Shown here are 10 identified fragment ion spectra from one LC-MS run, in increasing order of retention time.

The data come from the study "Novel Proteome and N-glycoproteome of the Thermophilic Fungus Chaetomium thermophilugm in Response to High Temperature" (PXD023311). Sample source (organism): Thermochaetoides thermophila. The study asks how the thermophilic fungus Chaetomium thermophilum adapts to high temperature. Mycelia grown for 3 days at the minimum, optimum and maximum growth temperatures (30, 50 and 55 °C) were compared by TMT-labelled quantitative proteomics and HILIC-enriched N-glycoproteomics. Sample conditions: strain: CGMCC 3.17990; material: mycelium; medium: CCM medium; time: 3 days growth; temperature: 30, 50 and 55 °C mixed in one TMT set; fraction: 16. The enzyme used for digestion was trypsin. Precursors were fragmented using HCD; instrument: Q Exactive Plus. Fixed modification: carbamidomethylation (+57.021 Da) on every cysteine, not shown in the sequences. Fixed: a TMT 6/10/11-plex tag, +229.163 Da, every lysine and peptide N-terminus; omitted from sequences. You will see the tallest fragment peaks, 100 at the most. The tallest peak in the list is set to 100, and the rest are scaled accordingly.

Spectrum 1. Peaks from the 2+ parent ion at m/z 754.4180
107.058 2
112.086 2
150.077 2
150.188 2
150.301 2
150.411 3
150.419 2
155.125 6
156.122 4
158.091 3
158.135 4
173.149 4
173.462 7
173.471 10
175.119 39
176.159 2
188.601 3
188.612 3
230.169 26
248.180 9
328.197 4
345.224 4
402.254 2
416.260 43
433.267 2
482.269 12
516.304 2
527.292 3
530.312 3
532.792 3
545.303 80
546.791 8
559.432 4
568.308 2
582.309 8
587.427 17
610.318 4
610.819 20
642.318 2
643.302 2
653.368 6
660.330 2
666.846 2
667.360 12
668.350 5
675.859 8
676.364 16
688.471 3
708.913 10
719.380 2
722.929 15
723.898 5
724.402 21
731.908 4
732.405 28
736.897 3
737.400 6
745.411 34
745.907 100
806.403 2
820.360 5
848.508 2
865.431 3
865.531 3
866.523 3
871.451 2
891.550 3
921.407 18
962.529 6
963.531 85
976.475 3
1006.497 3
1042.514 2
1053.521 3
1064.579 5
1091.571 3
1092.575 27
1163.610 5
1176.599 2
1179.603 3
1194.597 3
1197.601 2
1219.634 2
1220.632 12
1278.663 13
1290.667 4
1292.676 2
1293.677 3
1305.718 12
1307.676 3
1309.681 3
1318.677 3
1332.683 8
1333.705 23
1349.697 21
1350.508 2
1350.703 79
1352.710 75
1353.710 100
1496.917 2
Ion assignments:
y1	175.119
y3	345.224
y4	416.260
y5	545.303
y6	660.330
y7	820.360
y8	921.407
b1	587.427
b2	688.471
b3	848.508
b4	963.531
b4++	482.269
b5	1092.575
b5++	546.791
b6	1163.610
b6++	582.309
b7	1220.632
b7++	610.819
b8	1333.705
b8++	667.360
y1-NH3	158.091
y3-NH3	328.197
y5-H2O	527.292
y6-H2O	642.318
y6-NH3	643.302
a1	559.432
a5	1064.579
a8	1305.718
precursor-H2O++	745.411
precursor-NH3++	745.907
imm(R-NH3)	112.086
tag ion	230.169
Proposed sequence: KTCDEAGLR
Confidence: 99%
Precursor mass error: -1.0 ppm
Organism: Chaetomium thermophilum

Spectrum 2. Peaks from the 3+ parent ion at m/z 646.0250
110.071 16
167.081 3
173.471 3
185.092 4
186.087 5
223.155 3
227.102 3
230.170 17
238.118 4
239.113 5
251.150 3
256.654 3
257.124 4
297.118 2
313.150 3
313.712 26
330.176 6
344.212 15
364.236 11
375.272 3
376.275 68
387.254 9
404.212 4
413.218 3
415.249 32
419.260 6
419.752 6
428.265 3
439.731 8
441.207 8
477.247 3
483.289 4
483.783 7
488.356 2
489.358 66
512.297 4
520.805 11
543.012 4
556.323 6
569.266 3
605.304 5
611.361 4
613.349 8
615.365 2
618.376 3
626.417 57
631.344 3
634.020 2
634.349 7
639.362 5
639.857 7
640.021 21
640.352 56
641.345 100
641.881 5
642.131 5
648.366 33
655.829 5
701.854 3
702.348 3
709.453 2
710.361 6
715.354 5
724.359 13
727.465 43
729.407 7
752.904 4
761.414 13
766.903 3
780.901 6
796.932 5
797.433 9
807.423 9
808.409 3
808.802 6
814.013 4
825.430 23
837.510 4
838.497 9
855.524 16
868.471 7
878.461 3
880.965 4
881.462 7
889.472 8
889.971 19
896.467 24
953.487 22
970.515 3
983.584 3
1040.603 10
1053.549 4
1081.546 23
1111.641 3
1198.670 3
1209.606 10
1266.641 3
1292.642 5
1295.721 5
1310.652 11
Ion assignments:
y1	376.275
y2	489.358
y3	626.417
y3++	313.712
y4	727.465
y4++	364.236
y5	855.524
y5++	428.265
y6	983.584
y7	1040.603
y7++	520.805
y8	1111.641
y8++	556.323
y9	1198.670
y10	1295.721
y10++	648.366
y12++	761.414
y13++	796.932
b1	344.212
b2	415.249
b4	641.345
b6	825.430
b7	896.467
b8	953.487
b9	1081.546
b10	1209.606
b11	1310.652
b12++	724.359
b13++	780.901
y4-H2O	709.453
y5-H2O	837.510
y5-NH3	838.497
y5-H2O++	419.260
y5-NH3++	419.752
y6-H2O++	483.289
y6-NH3++	483.783
y10-H2O++	639.362
y10-NH3++	639.857
y12-NH3++	752.904
b6-H2O	807.423
b6-NH3	808.409
b7-H2O	878.461
b11-H2O	1292.642
b12-H2O++	715.354
a2	387.254
a4	613.349
a6	797.433
a7	868.471
a9	1053.549
precursor-H2O+++	640.021
precursor-NH3+++	640.352
int PS-H2O	167.081
int PS	185.092
int GQ	186.087
int HI-CO	223.155
int PE	227.102
int TH	239.113
int HI	251.150
int QQ	257.124
int PSAG	313.150
int PSAGQ	441.207
int PSAGQQ	569.266
imm(H)	110.071
tag ion	230.170
Proposed sequence: NAPEPSAGQQTHIK
Confidence: 99%
Precursor mass error: -2.5 ppm
Organism: Chaetomium thermophilum

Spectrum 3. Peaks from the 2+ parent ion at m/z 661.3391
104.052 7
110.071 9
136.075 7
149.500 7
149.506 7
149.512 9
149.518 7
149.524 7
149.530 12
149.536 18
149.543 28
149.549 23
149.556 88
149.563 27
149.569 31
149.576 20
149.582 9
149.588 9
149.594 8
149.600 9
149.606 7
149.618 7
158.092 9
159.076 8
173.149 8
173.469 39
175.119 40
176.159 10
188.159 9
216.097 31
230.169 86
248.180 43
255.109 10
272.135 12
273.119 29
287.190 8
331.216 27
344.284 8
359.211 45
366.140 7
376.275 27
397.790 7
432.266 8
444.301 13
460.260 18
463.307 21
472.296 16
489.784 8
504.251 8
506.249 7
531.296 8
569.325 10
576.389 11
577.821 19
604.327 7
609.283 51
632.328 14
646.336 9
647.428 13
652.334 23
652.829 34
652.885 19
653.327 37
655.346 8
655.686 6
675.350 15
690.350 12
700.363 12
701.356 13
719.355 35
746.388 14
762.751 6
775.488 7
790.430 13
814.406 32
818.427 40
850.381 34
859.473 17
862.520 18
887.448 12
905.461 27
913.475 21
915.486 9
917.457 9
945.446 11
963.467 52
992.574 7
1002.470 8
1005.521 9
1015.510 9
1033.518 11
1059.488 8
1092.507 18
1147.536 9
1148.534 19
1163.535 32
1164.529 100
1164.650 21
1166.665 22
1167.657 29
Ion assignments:
y1	175.119
y4	504.251
y6	690.350
y7	850.381
y8	963.467
b1	359.211
b2	472.296
b3	632.328
b4	719.355
b5	818.427
b6	905.461
b7	1033.518
y1-NH3	158.092
y2-NH3	272.135
b6-H2O	887.448
b7-H2O	1015.510
a1	331.216
a2	444.301
a3	604.327
a5	790.430
a7	1005.521
precursor-H2O++	652.334
precursor-NH3++	652.829
tag ion	230.169
precursor-NH3++ iso1	653.327
Proposed sequence: ELCSVSQNR
Confidence: 99%
Precursor mass error: -1.7 ppm
Organism: Chaetomium thermophilum

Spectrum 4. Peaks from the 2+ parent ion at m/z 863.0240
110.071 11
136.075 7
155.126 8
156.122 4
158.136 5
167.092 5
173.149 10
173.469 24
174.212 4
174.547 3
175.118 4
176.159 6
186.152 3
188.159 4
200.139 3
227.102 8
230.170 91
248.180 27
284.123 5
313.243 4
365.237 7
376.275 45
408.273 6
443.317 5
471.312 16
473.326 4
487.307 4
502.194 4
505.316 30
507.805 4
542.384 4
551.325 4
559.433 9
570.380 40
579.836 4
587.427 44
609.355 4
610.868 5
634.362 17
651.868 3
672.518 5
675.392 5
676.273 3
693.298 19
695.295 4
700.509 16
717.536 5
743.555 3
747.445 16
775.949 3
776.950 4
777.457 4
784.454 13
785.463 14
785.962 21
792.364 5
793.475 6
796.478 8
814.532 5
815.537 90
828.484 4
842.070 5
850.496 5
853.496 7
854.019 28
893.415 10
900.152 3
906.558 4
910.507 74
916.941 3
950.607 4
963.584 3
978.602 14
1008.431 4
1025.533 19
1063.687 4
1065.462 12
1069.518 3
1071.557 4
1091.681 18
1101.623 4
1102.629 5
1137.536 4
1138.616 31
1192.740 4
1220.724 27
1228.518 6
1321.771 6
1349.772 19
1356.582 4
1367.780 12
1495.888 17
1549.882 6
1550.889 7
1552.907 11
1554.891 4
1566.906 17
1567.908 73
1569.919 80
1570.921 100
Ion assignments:
y1	376.275
y2	505.316
y3	634.362
y4	747.445
y5	910.507
y6	1025.533
y7	1138.616
b1	587.427
b2	700.509
b3	815.537
b4	978.602
b5	1091.681
b6	1220.724
b6++	610.868
b7	1349.772
b7++	675.392
y2-H2O	487.307
a1	559.433
a2	672.518
a4	950.607
a5	1063.687
a7	1321.771
precursor-H2O++	854.019
imm(Y)	136.075
tag ion	230.170
Proposed sequence: KIDYLEEK
Confidence: 99%
Precursor mass error: +0.3 ppm
Organism: Chaetomium thermophilum

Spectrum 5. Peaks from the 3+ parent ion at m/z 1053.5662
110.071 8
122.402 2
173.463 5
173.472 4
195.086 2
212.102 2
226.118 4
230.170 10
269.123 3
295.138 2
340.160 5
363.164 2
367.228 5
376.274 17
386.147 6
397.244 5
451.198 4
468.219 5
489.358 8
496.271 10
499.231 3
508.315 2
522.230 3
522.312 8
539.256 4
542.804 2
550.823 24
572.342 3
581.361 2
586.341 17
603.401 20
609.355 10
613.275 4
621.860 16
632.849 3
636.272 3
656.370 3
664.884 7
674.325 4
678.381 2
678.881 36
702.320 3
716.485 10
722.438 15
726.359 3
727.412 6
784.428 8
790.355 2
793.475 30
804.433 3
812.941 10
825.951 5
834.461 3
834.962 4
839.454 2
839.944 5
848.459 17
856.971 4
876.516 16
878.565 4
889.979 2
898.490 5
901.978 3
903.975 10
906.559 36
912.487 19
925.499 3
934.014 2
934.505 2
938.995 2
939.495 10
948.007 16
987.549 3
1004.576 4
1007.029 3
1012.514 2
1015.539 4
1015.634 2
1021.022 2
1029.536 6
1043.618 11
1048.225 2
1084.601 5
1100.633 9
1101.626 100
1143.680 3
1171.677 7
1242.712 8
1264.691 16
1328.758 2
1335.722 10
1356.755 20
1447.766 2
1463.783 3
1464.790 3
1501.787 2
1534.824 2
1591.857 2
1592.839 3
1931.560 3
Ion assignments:
y1	376.274
y2	489.358
y3	603.401
y4	716.485
y5	876.516
y6	1004.576
y7	1101.626
y8	1264.691
y8++	632.849
y9	1335.722
y10	1463.783
y11	1534.824
y12	1591.857
y14++	901.978
b1	367.228
b2	496.271
b3	609.355
b4	722.438
b5	793.475
b5++	397.244
b6	906.559
b7	1043.618
b7++	522.312
b8	1100.633
b8++	550.823
b9	1171.677
b9++	586.341
b10	1242.712
b10++	621.860
b11	1356.755
b11++	678.881
b12++	727.412
b13++	784.428
b14++	812.941
b15++	848.459
b16++	912.487
b17++	948.007
b18++	1029.536
y6-NH3	987.549
y7-NH3	1084.601
y7-NH3++	542.804
b14-NH3++	804.433
b15-H2O++	839.454
b15-NH3++	839.944
b16-NH3++	903.975
b17-H2O++	938.995
b17-NH3++	939.495
b18-NH3++	1021.022
a3	581.361
a6	878.565
a9	1143.680
a11	1328.758
int HG	195.086
int NP	212.102
int PQ	226.118
int PNG	269.123
int PNGA	340.160
int QAY	363.164
int PQC	386.147
int PNGAQ	468.219
int PQCI	499.231
int PNGAQA	539.256
int PQCIN	613.275
int PQCINI	726.359
imm(H)	110.071
tag ion	230.170
y10 iso1	1464.790
Proposed sequence: HEIIALHGAANPNGAQAYPQCINIK
Confidence: 99%
Precursor mass error: -2.9 ppm
Organism: Chaetomium thermophilum

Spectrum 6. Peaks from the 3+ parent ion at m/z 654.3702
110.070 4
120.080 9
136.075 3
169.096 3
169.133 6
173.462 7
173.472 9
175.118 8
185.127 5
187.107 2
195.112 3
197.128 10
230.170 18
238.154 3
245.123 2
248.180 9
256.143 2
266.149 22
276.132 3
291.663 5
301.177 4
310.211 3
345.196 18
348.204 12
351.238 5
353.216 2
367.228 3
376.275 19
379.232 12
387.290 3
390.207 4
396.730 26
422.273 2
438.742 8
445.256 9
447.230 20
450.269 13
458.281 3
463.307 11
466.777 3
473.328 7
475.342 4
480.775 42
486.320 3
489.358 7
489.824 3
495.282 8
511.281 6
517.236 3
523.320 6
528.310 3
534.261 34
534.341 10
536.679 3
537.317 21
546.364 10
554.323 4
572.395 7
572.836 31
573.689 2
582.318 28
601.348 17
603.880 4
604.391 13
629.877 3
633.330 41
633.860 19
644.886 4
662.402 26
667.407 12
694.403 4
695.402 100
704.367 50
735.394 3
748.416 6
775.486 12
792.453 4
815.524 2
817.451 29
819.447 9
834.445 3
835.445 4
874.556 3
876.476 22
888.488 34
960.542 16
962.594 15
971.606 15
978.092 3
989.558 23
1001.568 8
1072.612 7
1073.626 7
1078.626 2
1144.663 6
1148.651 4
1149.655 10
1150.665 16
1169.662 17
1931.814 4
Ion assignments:
y1	175.118
y4	390.207
y5	447.230
y6	534.261
y7	633.330
y8	704.367
y9	817.451
y10	888.488
y11	1001.568
y12	1072.612
y13	1169.662
y14++	633.860
b1	367.228
b3	511.281
b3++	256.143
b4	582.318
b4++	291.663
b5	695.402
b5++	348.204
b6	792.453
b6++	396.730
b7++	445.256
b8	960.542
b8++	480.775
b9	1073.626
b9++	537.317
b10	1144.663
b10++	572.836
y2-NH3	245.123
y6-NH3	517.236
b9-H2O++	528.310
a4	554.323
a5	667.407
int PA	169.096
int AL	185.127
int VS	187.107
int PP	195.112
int PPA	266.149
int PAIA	353.216
int ALPP	379.232
int PPAIA	450.269
imm(H)	110.070
tag ion	230.170
Proposed sequence: HSGALPPAIALAVSGGASR
Confidence: 90%
Precursor mass error: -8.6 ppm
Organism: Chaetomium thermophilum

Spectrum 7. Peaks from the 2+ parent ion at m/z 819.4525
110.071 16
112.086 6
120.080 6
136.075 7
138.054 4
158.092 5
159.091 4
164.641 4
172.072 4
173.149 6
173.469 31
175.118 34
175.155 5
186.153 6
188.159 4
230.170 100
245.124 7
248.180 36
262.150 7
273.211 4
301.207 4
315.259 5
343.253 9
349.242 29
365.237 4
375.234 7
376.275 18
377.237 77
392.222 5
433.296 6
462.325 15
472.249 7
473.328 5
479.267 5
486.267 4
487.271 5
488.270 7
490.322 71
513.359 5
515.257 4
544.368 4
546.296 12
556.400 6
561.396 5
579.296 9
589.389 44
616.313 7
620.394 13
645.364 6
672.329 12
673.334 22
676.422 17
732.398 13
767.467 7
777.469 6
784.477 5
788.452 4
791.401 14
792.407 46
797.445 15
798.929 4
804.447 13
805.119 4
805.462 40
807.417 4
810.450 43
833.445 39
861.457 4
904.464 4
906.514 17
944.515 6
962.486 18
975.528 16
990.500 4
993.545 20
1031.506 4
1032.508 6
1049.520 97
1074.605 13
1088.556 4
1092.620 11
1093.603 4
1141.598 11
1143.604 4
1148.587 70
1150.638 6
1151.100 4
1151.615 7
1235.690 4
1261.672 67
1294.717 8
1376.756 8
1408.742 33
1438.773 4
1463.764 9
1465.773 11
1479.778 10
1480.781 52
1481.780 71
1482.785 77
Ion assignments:
y1	175.118
y2	262.150
y3	375.234
y5	546.296
y6	645.364
y7	732.398
y8	833.445
y9	962.486
y10	1049.520
y11	1148.587
y12	1261.672
b1	377.237
b2	490.322
b3	589.389
b4	676.422
b5	805.462
b6	906.514
b7	993.545
b8	1092.620
b11	1376.756
y1-NH3	158.092
y2-NH3	245.124
y4-NH3	472.249
y10-H2O	1031.506
b7-H2O	975.528
b8-H2O	1074.605
a1	349.242
a2	462.325
a3	561.396
a5	777.469
precursor-H2O++	810.450
int GN	172.072
imm(R-NH3)	112.086
imm(F)	120.080
tag ion	230.170
Proposed sequence: FLVSETSVGNISR
Confidence: 99%
Precursor mass error: -5.1 ppm
Organism: Chaetomium thermophilum

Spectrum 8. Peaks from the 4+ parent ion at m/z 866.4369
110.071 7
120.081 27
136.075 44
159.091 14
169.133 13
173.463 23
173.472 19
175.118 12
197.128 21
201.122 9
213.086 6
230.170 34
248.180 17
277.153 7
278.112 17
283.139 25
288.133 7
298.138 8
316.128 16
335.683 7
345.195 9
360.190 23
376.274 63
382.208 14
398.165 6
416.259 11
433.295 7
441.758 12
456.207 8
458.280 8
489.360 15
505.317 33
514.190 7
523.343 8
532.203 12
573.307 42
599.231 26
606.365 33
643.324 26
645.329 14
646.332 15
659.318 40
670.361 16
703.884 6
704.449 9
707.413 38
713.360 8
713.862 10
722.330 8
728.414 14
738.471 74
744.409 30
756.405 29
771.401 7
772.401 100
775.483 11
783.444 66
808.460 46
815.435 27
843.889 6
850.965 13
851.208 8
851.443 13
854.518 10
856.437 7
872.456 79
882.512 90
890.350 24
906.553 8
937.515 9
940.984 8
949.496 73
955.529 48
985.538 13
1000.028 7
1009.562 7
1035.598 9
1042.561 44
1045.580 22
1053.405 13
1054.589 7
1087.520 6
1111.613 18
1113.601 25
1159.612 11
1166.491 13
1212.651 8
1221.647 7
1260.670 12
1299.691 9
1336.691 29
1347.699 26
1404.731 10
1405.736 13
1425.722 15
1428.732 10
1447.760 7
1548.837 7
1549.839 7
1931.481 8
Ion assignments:
y1	175.118
y3	416.259
y5	645.329
y7	815.435
y8	872.456
y9	985.538
y10	1042.561
y11	1113.601
y12	1260.670
y13	1347.699
b2	458.280
b3	573.307
b4	670.361
b5	783.444
b6	882.512
b7	1045.580
b8	1159.612
y17-NH3++	856.437
a6	854.518
int PGQ	283.139
int PGQV	382.208
int DPGQ	398.165
imm(F)	120.081
imm(Y)	136.075
tag ion	230.170
Proposed sequence: EVDPLVYNMSLEDPGQVSFAGIGGLNDQIR
Confidence: 99%
Precursor mass error: -4.5 ppm
Organism: Chaetomium thermophilum

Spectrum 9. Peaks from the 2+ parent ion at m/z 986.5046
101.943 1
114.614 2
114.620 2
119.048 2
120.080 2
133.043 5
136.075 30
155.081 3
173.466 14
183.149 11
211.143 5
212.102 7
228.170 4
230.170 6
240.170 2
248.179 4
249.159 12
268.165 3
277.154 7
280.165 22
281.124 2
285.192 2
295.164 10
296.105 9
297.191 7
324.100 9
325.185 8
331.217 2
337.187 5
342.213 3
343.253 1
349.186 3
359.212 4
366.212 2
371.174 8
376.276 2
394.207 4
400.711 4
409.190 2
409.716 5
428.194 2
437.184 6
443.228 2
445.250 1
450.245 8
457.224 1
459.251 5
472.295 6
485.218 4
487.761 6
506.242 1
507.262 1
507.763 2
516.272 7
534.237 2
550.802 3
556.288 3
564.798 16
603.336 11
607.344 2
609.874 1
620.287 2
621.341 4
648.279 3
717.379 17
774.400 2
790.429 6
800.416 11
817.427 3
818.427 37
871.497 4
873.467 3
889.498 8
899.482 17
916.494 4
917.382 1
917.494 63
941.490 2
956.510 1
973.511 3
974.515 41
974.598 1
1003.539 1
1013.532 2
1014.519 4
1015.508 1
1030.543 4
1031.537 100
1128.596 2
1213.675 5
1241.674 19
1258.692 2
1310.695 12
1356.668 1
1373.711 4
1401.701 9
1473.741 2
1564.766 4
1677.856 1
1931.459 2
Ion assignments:
y2	295.164
b1	359.212
b2	472.295
b3	603.336
b4	717.379
b5	818.427
b6	917.494
b7	974.515
b8	1031.537
b9	1128.596
b10	1241.674
b11	1401.701
b12	1564.766
b13	1677.856
y2-H2O	277.154
b5-H2O	800.416
b6-H2O	899.482
b7-H2O	956.510
b8-H2O	1013.532
b8-NH3	1014.519
a1	331.217
a5	790.429
a6	889.498
a8	1003.539
a10	1213.675
a11	1373.711
int GP	155.081
int PL-CO	183.149
int PL	211.143
int GGP	212.102
int GPL	268.165
int CY-CO	296.105
int CY	324.100
int GGPL	325.185
int PLC	371.174
int GPLC	428.194
int LCY	437.184
int PLCY	534.237
imm(C(cam))	133.043
imm(Y)	136.075
tag ion	230.170
Proposed sequence: ELMNTVGGPLCYIYI
Confidence: 99%
Precursor mass error: -5.2 ppm
Organism: Chaetomium thermophilum

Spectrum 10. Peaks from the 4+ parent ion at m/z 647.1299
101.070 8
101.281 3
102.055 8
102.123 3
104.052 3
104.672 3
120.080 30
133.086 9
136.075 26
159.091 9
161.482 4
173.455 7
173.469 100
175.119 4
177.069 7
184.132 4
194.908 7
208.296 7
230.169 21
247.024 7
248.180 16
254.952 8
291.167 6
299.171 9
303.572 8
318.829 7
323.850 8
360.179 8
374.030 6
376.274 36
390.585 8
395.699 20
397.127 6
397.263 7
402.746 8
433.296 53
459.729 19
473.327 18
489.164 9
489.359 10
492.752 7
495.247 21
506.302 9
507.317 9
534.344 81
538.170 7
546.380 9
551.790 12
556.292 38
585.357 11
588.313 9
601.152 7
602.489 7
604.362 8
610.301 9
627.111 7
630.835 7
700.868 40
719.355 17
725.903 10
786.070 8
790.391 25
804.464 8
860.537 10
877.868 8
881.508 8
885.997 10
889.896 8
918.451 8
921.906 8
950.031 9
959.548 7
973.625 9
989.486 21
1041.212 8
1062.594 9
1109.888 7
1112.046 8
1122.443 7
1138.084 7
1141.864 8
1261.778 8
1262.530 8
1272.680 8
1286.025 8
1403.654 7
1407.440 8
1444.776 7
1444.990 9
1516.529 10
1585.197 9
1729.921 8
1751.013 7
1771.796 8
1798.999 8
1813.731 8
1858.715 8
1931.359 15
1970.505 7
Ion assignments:
y1	376.274
y2	433.296
y3	534.344
y6	860.537
y7	973.625
b3	556.292
b4	719.355
b5	790.391
b6	918.451
b7	989.486
int IAN	299.171
imm(Q)	101.070
imm(Y)	136.075
tag ion	230.169
Proposed sequence: DPNYAQAIANLLVLNVITGK
Confidence: 99%
Precursor mass error: -3.4 ppm
Organism: Chaetomium thermophilum